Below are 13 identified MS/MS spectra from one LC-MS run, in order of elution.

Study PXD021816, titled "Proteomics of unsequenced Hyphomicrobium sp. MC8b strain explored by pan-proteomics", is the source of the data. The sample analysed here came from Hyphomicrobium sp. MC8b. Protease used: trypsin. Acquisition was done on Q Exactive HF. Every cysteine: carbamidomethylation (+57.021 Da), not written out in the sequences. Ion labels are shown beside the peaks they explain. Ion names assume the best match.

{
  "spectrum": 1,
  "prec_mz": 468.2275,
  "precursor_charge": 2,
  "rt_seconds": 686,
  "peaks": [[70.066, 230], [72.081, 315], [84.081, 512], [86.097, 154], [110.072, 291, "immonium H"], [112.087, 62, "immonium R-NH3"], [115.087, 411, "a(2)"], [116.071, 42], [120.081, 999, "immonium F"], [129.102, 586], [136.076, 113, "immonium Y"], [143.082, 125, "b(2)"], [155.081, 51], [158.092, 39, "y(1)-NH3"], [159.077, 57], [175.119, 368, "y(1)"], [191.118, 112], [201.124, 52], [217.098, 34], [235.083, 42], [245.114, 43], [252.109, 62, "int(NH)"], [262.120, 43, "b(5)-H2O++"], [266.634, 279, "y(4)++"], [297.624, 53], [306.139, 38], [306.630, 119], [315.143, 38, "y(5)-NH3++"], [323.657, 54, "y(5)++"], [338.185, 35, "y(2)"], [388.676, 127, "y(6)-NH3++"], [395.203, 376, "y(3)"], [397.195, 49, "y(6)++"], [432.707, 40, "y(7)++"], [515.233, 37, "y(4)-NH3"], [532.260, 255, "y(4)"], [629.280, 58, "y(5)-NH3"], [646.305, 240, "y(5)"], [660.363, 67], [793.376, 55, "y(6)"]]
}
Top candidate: AAFNHGYR - 99%
Modifications: none | Calculated mass: 934.4409 Da

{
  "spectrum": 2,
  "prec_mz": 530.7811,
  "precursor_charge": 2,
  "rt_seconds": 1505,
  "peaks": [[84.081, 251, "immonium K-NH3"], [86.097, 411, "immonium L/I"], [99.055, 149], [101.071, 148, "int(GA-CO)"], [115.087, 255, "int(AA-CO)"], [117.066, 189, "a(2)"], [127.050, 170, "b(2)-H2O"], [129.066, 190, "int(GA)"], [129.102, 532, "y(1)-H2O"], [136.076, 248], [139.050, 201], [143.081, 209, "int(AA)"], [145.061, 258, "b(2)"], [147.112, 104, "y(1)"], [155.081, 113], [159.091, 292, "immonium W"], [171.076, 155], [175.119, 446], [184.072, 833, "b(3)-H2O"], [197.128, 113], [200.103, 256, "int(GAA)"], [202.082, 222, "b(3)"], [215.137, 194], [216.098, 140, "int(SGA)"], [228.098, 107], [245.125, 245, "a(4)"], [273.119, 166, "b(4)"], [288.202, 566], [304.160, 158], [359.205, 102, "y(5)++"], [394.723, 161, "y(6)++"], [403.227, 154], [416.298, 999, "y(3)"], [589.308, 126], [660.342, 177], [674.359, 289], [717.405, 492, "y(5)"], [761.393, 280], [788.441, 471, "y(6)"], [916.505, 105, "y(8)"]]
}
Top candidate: GSGAAWDLRK - 99%
Modifications: none | Calculated mass: 1059.5461 Da

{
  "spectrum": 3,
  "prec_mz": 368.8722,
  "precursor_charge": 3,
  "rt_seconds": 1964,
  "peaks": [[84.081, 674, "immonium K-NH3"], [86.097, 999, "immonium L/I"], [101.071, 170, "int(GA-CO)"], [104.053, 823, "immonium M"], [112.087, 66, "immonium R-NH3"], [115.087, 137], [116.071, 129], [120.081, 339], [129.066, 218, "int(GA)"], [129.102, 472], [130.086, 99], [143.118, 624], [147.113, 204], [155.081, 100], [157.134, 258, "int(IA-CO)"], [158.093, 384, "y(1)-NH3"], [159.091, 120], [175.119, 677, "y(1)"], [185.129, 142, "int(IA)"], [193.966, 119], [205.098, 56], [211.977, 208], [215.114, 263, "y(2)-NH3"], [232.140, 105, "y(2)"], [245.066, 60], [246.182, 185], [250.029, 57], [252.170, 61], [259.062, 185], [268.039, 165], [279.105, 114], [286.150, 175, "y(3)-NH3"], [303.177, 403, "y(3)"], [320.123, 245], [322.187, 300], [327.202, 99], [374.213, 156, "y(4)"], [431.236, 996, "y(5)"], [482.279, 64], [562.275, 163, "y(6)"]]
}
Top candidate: MKIAVMGAAGR - 98%
Modifications: none | Calculated mass: 1103.5944 Da

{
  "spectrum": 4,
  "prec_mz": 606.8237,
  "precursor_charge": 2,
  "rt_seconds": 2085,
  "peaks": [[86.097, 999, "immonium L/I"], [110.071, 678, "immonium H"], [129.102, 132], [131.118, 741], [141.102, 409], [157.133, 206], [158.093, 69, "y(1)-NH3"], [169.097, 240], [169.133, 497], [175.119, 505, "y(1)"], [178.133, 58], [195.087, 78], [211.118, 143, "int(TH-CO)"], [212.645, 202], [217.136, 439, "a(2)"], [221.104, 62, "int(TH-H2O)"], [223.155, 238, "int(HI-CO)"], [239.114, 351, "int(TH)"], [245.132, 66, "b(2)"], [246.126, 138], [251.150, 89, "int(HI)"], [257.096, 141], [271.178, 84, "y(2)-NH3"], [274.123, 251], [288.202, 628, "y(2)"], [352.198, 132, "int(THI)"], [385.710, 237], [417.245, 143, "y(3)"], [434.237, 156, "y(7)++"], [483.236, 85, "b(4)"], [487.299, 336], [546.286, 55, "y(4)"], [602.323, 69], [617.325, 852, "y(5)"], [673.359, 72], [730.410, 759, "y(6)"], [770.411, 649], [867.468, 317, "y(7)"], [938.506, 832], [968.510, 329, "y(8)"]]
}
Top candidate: IMTHIAEEIR - 99%
Modifications: none | Calculated mass: 1211.6332 Da

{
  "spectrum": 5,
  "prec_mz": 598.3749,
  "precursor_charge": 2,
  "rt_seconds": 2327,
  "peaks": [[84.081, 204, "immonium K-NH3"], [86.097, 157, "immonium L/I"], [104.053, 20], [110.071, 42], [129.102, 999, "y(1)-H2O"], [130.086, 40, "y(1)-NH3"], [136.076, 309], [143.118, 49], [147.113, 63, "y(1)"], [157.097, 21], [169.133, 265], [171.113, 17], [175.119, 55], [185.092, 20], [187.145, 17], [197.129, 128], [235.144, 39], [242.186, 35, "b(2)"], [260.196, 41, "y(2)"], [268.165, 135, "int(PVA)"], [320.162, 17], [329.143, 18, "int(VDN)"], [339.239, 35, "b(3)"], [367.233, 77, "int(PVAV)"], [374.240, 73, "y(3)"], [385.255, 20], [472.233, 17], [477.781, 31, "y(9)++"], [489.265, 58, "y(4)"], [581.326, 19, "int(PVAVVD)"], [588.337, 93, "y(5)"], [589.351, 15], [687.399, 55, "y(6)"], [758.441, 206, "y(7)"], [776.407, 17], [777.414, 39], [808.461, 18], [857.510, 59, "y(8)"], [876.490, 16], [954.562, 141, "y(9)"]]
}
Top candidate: LKPVAVVDNLK - 99%
Modifications: none | Calculated mass: 1194.7336 Da

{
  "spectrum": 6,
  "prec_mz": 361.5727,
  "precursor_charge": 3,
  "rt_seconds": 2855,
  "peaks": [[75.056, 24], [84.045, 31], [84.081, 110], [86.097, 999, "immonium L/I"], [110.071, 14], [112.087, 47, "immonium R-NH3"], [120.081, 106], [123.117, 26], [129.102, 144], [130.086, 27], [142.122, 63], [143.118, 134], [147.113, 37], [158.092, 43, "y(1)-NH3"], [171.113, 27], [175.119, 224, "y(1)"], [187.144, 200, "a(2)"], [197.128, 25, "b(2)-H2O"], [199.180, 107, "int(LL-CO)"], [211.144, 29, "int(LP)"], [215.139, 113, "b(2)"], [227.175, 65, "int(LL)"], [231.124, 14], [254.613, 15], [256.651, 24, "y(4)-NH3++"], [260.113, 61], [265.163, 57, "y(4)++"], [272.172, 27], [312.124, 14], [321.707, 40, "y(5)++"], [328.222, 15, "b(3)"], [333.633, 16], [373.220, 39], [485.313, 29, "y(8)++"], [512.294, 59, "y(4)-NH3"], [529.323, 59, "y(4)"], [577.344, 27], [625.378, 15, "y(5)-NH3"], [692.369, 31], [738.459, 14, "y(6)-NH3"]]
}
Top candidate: ITLLLPTRR - 99%
Modifications: none | Calculated mass: 1081.6972 Da

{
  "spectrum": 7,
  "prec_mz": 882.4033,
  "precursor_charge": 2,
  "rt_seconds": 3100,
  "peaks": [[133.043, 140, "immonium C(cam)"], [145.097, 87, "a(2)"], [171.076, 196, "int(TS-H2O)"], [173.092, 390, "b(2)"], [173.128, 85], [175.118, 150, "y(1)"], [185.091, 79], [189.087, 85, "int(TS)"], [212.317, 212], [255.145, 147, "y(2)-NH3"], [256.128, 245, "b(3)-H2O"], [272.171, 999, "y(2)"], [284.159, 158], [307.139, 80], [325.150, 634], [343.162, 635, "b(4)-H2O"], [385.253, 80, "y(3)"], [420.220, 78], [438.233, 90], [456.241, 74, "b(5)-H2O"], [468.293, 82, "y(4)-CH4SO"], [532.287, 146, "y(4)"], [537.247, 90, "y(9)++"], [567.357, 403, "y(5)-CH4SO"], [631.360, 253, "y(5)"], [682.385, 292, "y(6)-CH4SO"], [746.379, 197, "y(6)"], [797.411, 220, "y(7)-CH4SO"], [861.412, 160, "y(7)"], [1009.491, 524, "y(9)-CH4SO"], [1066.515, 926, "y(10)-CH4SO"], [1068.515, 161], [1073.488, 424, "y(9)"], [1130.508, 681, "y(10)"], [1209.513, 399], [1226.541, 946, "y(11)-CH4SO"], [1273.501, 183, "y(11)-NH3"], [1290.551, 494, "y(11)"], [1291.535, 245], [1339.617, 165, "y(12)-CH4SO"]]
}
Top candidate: ATTSICGPDDDVM(ox)IPR - 99%
Modifications: oxidation on M13 | Calculated mass: 1762.7866 Da | Protein: Ureidoglycolate lyase (HYPDE_37693, N0BGE7) | Position in protein: 101-116

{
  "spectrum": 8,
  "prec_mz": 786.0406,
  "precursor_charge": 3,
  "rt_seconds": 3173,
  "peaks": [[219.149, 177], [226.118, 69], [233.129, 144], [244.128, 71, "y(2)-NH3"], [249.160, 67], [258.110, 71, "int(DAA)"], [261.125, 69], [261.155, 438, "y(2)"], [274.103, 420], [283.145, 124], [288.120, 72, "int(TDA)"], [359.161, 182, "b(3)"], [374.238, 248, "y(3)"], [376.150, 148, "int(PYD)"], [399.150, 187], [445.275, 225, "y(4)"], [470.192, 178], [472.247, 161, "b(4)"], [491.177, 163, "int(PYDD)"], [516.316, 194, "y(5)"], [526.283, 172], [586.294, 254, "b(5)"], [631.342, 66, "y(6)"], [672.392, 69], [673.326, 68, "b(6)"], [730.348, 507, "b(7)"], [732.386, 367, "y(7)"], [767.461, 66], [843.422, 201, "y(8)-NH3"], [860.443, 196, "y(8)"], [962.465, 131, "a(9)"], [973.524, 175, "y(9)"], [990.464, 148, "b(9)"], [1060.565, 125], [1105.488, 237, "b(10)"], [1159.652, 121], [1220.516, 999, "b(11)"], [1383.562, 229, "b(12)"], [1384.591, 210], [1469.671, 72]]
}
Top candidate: SRDINSGPYDDYLQTDAAINK - 99%
Modifications: none | Calculated mass: 2355.0979 Da

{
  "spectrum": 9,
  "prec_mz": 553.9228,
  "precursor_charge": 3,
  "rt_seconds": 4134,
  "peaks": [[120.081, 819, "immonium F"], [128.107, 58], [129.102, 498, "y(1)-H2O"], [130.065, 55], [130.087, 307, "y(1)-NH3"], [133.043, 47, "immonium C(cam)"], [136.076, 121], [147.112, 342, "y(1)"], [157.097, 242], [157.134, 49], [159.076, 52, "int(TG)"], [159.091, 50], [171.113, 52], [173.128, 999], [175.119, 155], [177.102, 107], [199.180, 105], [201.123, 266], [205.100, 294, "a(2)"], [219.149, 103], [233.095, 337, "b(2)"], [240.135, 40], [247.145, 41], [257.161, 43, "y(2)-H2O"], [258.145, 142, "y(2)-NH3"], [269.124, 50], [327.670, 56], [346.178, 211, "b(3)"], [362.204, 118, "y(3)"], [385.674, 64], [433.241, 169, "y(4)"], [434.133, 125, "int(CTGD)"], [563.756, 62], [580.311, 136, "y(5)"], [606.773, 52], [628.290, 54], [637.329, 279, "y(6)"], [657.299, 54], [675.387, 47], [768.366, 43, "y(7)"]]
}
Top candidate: TMLLCTGDMGFASQK - 99%
Modifications: only the fixed ones | Calculated mass: 1658.7466 Da | Protein: Serine--tRNA ligase (serS, A0A1I7NEF1) | Position in protein: 319-333

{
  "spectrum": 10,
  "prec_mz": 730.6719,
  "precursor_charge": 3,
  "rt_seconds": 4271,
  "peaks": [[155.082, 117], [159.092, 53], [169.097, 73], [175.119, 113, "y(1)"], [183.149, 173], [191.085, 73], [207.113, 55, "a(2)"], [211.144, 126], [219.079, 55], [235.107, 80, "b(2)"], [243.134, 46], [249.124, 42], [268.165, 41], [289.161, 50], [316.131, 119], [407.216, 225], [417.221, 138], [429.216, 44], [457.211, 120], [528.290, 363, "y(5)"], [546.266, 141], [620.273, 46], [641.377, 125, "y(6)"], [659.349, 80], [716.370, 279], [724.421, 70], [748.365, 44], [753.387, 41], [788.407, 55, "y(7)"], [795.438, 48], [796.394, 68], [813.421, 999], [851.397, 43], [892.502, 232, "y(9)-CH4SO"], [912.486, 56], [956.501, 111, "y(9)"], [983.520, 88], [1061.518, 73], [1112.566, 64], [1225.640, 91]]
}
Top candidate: YAEMGYTAAFEPAM(ox)LPANAR - 90%
Modifications: oxidation on M14 | Calculated mass: 2188.9922 Da | Protein: Formylmethanofuran dehydrogenase, subunit A (SAMN04488557_3754, A0A1I7NVB7) | Position in protein: 107-126

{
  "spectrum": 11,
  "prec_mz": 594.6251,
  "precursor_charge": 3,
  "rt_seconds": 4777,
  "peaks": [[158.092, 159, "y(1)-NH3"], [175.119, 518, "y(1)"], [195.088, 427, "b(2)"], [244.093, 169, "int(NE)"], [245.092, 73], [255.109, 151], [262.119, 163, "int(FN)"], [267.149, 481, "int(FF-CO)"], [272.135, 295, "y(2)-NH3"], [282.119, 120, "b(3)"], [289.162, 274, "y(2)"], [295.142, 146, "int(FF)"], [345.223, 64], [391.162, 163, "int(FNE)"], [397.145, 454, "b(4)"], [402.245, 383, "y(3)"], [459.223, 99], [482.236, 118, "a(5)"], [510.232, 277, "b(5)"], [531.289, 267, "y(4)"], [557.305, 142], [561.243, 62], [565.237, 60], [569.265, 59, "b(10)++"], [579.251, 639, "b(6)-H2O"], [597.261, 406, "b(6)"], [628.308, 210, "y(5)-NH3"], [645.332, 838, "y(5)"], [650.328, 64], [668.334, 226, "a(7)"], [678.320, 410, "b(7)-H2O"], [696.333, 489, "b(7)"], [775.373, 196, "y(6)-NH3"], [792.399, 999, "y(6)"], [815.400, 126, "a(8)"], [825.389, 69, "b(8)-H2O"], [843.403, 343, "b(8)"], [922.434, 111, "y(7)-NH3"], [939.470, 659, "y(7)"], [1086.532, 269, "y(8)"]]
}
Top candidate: HGSDLSVFFFNEINR - 99%
Modifications: none | Calculated mass: 1780.8533 Da

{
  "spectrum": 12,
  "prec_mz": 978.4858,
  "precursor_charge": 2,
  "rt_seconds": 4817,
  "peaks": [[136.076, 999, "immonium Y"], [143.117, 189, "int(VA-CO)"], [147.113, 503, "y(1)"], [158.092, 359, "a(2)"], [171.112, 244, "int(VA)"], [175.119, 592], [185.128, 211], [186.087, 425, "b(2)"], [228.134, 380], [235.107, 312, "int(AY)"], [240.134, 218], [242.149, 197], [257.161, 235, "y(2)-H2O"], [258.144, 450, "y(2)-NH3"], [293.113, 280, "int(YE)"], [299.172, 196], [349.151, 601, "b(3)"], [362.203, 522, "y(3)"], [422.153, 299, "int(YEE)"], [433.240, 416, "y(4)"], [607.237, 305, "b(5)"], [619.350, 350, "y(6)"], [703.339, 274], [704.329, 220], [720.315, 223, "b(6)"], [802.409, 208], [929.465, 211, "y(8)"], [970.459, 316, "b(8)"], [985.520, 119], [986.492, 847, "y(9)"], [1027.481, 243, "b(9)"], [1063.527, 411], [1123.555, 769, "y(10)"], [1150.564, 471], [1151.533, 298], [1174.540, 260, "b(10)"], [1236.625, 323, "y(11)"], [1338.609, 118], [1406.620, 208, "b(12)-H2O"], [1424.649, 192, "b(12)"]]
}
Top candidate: NAYEELLHGFYSVASQK - 90%
Modifications: none | Calculated mass: 1954.9425 Da | Protein: Phosphoenolpyruvate carboxylase (SAMN04488557_3110, A0A1I7NRU6) | Position in protein: 183-199

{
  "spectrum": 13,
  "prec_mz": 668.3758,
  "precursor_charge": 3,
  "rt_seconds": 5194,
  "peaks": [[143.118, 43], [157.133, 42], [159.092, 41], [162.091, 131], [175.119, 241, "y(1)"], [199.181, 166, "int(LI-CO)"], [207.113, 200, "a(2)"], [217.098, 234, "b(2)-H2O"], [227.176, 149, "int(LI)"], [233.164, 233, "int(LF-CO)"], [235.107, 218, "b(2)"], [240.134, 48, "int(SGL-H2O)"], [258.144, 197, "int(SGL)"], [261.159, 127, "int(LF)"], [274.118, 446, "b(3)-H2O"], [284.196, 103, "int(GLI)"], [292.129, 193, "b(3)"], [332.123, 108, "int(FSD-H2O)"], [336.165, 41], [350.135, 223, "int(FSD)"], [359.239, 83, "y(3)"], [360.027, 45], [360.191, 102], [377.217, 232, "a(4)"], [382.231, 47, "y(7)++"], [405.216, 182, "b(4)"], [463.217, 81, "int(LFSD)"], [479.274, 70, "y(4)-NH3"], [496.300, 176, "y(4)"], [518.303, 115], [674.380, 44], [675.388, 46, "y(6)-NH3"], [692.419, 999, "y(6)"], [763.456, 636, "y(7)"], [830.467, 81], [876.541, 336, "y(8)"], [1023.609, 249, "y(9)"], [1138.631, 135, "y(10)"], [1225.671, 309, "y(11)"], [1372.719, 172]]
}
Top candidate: FSGLILFSDFLAPVHAIR - 99%
Modifications: none | Calculated mass: 2002.1040 Da | Protein: DUF58 domain-containing protein (SAMN04488557_0913, A0A1I7N053) | Position in protein: 192-209